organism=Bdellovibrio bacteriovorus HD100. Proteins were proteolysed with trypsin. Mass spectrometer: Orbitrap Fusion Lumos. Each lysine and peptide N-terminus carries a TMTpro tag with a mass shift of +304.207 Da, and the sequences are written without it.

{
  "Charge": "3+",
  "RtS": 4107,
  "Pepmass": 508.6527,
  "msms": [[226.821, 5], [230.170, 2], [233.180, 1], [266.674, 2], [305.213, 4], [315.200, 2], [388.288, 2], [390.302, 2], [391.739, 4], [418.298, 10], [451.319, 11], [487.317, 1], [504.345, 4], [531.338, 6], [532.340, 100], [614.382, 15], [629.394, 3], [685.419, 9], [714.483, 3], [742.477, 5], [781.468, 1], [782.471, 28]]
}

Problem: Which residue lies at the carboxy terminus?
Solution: K, that is, lysine.

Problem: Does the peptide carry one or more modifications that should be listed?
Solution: No, there is none to report.

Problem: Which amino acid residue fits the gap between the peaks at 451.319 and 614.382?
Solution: The residue matching the gap of 163.063 is tyrosine (Y), residue mass 163.063.

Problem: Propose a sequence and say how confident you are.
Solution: LNPLPAYK (prob. 0.99)

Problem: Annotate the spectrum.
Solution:
ion	m/z
y1 +K	451.319
y2 +Y	614.382
y3 +A	685.419
y4 +P	782.471
y4 2+	391.739
b1 +L	418.298
b2 +N	532.340
b3 +P	629.394
b4 +L	742.477
a1	390.302
a2	504.345
a4	714.483
whole tag	305.213

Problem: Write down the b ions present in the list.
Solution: b1, b2, b3 and b4.